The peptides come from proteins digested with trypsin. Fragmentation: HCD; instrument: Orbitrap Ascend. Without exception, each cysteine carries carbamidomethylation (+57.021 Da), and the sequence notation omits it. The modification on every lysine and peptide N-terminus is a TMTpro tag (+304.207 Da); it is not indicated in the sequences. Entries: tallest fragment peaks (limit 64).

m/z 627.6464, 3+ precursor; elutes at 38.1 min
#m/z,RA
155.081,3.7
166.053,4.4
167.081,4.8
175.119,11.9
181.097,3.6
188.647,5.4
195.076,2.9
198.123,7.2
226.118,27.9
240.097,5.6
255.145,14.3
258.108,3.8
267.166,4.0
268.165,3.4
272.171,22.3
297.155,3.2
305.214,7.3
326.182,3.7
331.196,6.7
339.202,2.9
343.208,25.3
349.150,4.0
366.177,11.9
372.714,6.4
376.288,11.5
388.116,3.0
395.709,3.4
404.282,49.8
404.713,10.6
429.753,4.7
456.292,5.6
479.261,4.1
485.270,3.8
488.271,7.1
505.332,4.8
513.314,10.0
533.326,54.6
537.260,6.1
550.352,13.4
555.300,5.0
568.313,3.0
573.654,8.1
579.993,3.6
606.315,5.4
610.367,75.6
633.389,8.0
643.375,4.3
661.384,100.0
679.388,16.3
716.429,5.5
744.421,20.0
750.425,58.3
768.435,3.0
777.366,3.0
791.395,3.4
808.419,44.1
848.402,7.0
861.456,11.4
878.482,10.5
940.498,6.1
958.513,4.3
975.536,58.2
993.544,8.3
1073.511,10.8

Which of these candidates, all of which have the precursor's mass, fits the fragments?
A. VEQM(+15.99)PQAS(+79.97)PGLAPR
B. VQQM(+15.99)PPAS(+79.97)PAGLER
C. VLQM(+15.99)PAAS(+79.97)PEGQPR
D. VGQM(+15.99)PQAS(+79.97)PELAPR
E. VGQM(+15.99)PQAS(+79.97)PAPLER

(A)
b and y ion matches: 14 for A, 2 for B, 3 for C, 5 for D and 2 for E.

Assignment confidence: firm, 99%
Marked peaks:
- y1 +R, 175.119
- y2 +P, 272.171
- y3 +A, 343.208
- y4 +L, 456.292
- y5 +G, 513.314
- y6 +P, 610.367
- y7 +S(+79.97), 777.366
- y8 +A, 848.402
- y10 +PQ, 1073.511
- y10²⁺, 537.260
- b1 +V, 404.282
- b2 +E, 533.326
- b3 +Q, 661.384
- b4 +M(+15.99), 808.419
- y2-NH3, 255.145
- y3-NH3, 326.182
- y7-H3PO4, 679.388
- y8-H3PO4, 750.425
- y9-H3PO4, 878.482
- y10-H3PO4, 975.536
- y10-H3PO4²⁺, 488.271
- b3-H2O, 643.375
- b4-CH4SO, 744.421
- b4-NH3, 791.395
- a1, 376.288
- a2, 505.332
- a3, 633.389
- prec-CH4SO³⁺, 606.315
- internal PG, 155.081
- internal PQ-CO, 198.123
- internal PQ, 226.118
- internal EQ-H2O, 240.097
- internal EQ, 258.108
- internal PGL, 268.165
- internal PQA, 297.155
- internal PGLA, 339.202
- tag ion, 305.214